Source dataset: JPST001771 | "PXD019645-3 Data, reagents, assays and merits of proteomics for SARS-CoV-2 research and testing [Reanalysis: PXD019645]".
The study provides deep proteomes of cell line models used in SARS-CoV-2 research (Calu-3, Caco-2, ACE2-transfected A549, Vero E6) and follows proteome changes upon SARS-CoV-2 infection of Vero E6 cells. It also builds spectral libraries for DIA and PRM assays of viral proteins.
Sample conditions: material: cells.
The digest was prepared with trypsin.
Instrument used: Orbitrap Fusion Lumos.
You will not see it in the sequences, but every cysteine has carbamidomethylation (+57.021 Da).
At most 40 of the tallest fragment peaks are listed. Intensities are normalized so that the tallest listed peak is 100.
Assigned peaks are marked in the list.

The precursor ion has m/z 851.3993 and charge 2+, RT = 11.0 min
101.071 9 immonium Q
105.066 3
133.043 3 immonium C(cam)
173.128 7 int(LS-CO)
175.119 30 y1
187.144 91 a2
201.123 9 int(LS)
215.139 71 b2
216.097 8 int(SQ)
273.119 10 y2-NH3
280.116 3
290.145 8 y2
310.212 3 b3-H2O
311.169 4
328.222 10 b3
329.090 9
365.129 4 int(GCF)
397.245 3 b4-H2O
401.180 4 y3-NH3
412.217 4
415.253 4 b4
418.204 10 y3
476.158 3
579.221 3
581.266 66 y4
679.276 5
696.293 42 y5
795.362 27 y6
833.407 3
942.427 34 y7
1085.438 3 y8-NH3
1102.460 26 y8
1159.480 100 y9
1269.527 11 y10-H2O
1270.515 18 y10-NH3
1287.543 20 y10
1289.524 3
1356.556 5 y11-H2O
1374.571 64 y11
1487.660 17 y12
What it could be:
  TLLSQGCFVDYQDR [confident]
Modified residues: only the fixed ones; Theoretical neutral mass: 1700.7828 Da; Precursor error: +0.7 ppm; Matched intensity: 95%; Backbone bonds with an ion: 12 of 13; Measured neutral mass: 1700.784 Da; Stretches of unproven order: T1-L2